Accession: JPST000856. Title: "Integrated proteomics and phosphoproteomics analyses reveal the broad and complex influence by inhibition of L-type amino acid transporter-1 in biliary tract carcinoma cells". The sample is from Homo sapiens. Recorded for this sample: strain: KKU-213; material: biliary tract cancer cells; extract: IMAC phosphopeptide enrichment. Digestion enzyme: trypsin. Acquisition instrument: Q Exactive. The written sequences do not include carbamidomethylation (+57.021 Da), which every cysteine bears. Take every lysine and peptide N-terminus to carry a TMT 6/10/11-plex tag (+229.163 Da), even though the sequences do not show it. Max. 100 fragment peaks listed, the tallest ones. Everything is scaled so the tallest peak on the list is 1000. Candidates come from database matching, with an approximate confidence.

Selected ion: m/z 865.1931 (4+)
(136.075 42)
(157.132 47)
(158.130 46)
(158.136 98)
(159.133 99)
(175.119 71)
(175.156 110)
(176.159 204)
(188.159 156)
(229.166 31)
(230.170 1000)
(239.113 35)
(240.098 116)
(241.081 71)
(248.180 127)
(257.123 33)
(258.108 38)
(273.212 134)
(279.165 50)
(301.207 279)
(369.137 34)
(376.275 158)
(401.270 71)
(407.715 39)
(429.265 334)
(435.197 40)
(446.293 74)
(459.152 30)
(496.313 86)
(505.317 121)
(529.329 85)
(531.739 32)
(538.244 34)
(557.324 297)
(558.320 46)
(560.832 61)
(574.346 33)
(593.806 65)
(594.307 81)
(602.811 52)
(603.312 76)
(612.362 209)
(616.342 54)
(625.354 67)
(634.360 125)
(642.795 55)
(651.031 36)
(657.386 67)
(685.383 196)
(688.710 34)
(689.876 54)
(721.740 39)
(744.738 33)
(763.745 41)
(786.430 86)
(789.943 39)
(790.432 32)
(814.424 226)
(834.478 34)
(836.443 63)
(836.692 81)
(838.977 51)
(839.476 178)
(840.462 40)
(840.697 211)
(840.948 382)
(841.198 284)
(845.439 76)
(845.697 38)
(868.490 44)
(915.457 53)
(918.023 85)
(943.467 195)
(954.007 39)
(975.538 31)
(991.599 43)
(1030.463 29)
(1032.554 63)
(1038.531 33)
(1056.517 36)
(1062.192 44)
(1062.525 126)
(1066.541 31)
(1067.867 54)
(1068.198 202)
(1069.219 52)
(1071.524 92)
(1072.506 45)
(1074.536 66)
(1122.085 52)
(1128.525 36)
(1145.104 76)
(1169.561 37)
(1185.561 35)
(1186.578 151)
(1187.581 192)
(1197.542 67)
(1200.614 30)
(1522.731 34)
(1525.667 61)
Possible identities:
1) AQQQEEQGS[Phospho]VNDVKEEEKEEK (0.99)
Formula: C131[13C]16H242N33[15N]4O55P
Theoretical neutral mass: 3456.7433 Da
Precursor mass error: +0.0 ppm
Intensity explained: 51%
Cleavages seen: 16 of 20
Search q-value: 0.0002
Source protein: Ribosomal biogenesis protein LAS1L (LAS1L, Q9Y4W2)
Protein positions: 552-572
Order not shown by the fragments: G8-S9, V10-D12, V13-K14
Fragment matches: cleaved tag at 230.170, precursor-H3PO4^4+ isotope at 840.948, b2 at 429.265, b3 at 557.324, precursor-H3PO4^4+ 2nd isotope at 841.198, b1 at 301.207, b5 at 814.424, precursor-H3PO4^4+ at 840.697, y9^3+ at 612.362, b4 at 685.383, b6 at 943.467, y1 at 376.275, a1 at 273.212, y3 at 634.360, y2 at 505.317, b7 at 1071.524, y4^2+ at 496.313, a5 at 786.430, a3 at 529.329, a2 at 401.270, a4 at 657.386, y6^2+ at 625.354, y5^2+ at 560.832, y7^2+ at 689.876, y12^3+ at 721.740